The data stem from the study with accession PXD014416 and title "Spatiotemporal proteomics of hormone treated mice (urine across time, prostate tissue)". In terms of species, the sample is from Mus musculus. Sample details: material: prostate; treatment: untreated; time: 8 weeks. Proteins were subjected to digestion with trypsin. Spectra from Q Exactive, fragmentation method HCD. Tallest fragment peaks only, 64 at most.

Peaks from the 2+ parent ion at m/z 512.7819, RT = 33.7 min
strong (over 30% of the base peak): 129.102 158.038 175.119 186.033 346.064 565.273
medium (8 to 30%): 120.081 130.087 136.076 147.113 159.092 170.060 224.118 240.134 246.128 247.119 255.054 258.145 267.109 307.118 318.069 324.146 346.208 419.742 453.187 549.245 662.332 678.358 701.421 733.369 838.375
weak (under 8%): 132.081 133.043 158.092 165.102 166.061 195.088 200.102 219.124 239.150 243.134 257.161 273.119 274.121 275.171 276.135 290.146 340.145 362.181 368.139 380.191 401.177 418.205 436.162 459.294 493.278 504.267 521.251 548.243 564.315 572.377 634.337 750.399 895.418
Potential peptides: {"WHELLAQK": 0.99}
PTMs: none
Mass error: -0.9 ppm
Matched intensity: 28%
Bond coverage: 7 of 7
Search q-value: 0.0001
Taxon: Mus musculus
Observed mass: 1023.549 Da
Ions assigned: y_1-H2O at 129.102; y_1-NH3 at 130.087; y_1 at 147.113; imm W at 159.092; y_2-H2O at 257.161; y_2-NH3 at 258.145; y_2 at 275.171; b_2 at 324.146; y_3 at 346.208; internal HEL-H2O at 362.181; internal HEL at 380.191; y_7 2+ at 419.742; b_3 at 453.187; y_4 at 459.294; internal HELL at 493.278; parent-NH3 2+ at 504.267; y_5 at 572.377; y_6 at 701.421; b_6 at 750.399